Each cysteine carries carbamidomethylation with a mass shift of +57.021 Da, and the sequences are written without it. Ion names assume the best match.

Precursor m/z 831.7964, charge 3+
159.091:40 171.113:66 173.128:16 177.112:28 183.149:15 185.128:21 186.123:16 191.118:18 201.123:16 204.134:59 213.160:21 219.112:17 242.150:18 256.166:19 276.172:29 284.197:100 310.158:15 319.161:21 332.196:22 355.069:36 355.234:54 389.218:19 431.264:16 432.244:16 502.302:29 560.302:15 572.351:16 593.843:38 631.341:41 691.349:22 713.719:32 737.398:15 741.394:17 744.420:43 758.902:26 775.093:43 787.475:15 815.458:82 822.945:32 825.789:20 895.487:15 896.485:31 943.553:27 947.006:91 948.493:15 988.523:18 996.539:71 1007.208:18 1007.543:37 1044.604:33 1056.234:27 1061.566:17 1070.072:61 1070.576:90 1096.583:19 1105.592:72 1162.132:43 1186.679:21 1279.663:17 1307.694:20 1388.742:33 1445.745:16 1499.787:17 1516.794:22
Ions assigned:
204.134  y2 +GK
319.161  y3 +D
432.244  y4 +L
560.302  y5 +Q
631.341  y6 +A
744.420  y7 +L
815.458  y8 +A
943.553  y9 +K
1044.604  y10 +T
1186.679  y12 +AA
593.843  y12^2+
1388.742  y14 +SD
1516.794  y15 +Q
758.902  y15^2+
822.945  y16^2+ +K
896.485  y17^2+ +F
947.006  y18^2+ +T
996.539  y19^2+ +V
1070.072  y20^2+ +F
1105.592  y21^2+ +A
737.398  y21^3+
1162.132  y22^2+ +L
775.093  y22^3+
171.113  b2 +AV
284.197  b3 +L
355.234  b4 +A
502.302  b5 +F
1307.694  b12
186.123  y2-H2O
1061.566  y20-NH3^2+
1096.583  y21-H2O^2+
825.789  parent-H2O^3+
173.128  internal VT-CO
185.128  internal LA
191.118  internal AF-CO
201.123  internal VT
213.160  internal VL
219.112  internal AF
242.150  internal QL
256.166  internal ALA
276.172  internal FK
332.196  internal LAF
431.264  internal VLAF
1070.576  y20^2+ isotope
Suggested sequence: AVLAFVTFKQSDAATKALAQLDGK
Confidence: very high
Modifications: none | Chemical formula: C113H185N29O34 | Theoretical neutral mass: 2492.3639 Da | Explained intensity: 78% | Bond coverage: 19 of 23 | Organism: Drosophila melanogaster

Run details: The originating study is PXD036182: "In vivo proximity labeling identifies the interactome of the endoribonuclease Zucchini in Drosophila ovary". This sample is of Drosophila melanogaster origin. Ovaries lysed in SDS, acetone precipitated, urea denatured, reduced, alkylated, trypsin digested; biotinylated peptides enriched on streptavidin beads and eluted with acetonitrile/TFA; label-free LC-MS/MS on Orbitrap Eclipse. Sample details: material: ovary; extract: streptavidin-enriched biotinylated peptides. The protein sample was treated with trypsin for digestion. Tandem mass spectra were obtained on Orbitrap Eclipse by means of HCD fragmentation.